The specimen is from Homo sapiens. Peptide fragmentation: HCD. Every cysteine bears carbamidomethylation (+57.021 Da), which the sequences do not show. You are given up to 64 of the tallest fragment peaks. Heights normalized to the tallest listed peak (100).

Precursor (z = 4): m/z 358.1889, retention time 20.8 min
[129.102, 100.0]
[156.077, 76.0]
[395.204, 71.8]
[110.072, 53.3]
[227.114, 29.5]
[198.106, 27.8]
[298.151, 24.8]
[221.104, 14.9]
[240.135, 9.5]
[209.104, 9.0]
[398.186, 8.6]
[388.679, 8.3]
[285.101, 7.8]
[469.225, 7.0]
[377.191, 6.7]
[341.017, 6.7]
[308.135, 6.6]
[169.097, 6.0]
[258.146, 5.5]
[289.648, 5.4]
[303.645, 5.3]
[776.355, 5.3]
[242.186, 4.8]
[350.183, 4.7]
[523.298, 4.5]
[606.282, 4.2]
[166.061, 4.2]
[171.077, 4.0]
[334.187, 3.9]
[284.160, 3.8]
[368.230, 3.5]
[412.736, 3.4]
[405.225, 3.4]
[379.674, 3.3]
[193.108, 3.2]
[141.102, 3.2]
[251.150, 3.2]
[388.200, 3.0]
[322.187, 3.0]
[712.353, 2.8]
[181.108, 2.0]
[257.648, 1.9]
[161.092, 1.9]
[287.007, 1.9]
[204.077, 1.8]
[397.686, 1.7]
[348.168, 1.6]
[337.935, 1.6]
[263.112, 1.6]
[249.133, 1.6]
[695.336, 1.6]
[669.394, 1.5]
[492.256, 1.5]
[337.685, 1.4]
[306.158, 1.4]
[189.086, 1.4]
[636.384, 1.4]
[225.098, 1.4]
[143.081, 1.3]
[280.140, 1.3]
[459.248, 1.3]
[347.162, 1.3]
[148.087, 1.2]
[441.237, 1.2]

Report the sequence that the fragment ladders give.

With m/z 358.1889 and charge 4+, the precursor has a neutral mass of 1428.726 Da.

For the y series, read from the C-terminus and start from water plus a proton (19.018):
y1 156.077: +137.059 = H
y2 227.114: +71.037 = A
y3 298.151: +71.037 = A
y4 395.204: +97.053 = P
y5 523.298: +128.094 = K
y6 636.384: +113.086 = L/I
From the end of the y ladder to the whole peptide (MH+): 793.35 = residues left unassigned

b series, N-terminal end first, starting from the mass of a proton (1.007):
b2 285.101: +284.094 = possibly H + M(+15.99)
b3 398.186: +113.085 = L/I
b4 469.225: +71.039 = A
b5 606.282: +137.057 = H

Given the precursor mass, the b ion at 606.282 and the y ion at 636.384 break bonds that are 188.08 apart: possibly G + M, or S + T

Combined: <284.094>LAH<188.08>LKPAAH. These steps give only the mass of each gap. Read L as L or I.

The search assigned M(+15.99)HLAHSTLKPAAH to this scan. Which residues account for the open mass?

284.094 Da is M(+15.99)H, whose residues add up to 284.094.
188.08 Da is ST, whose residues add up to 188.080.
Its calculated mass is 1428.730 Da, and the precursor gives 1428.726.

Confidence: secure, 99%
Identified fragments: 110.072 (immonium H), 141.102 (internal PA-28), 143.081 (internal AA), 156.077 (y1), 161.092 (internal ST-28), 169.097 (internal PA), 171.077 (internal ST-18), 189.086 (internal ST), 198.106 (y4^2), 209.104 (y2-18), 221.104 (b2-64), 225.098 (internal HS), 227.114 (y2), 240.135 (internal PAA), 242.186 (internal LK), 251.150 (internal HL), 280.140 (y3-18), 285.101 (b2), 298.151 (y3), 303.645 (b5^2), 322.187 (internal HLA), 334.187 (b3-64), 347.162 (b6^2), 368.230 (internal KPAA), 377.191 (y4-18), 388.679 (b7-18^2), 395.204 (y4), 397.686 (b7^2), 398.186 (b3), 405.225 (b4-64), 412.736 (y8^2), 459.248 (internal HLAH), 469.225 (b4), 523.298 (y5), 606.282 (b5), 636.384 (y6), 776.355 (b7-18)